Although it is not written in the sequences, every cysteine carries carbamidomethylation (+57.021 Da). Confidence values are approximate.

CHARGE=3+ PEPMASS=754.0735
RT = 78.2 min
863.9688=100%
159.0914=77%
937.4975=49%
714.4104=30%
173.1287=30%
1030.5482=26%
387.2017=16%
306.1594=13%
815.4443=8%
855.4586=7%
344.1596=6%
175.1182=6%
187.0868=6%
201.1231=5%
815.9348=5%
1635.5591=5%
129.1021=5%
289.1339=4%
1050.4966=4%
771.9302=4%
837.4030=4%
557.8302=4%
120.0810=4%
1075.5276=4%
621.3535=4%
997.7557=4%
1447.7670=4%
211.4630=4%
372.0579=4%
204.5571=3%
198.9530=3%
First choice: SLWFPSDLAELRELSEVLR
Assignment confidence: 90%
Chemical formula: C103H162N26O31 | Monoisotopic mass: 2259.1899 Da | Share of listed intensity explained: 82% | Bonds covered: 8 of 18 | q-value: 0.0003 | Source protein: Transmembrane protein 41A (TMEM41A, Q96HV5) | Location: 41-59 | Observed mass: 2259.199 Da
Identified fragments: 175.1182 [y1] | 557.8302 [y9++] | 714.4104 [y12++] | 771.9302 [y13++] | 815.4443 [y14++] | 863.9688 [y15++] | 937.4975 [y16++] | 1030.5482 [y17++] | 201.1231 [b2] | 387.2017 [b3] | 855.4586 [y15-NH3++] | 173.1287 [a2] | 120.0810 [F immonium] | 159.0914 [W immonium]

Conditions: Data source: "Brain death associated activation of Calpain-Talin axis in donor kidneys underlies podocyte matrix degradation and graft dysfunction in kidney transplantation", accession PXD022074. The sample is from Homo sapiens. Experimental condition: run type: fraction series; material: kidney cortex biopsy, pooled; fraction: gel slice 19. The proteins underwent trypsin digestion. Instrument of acquisition: Q Exactive HF.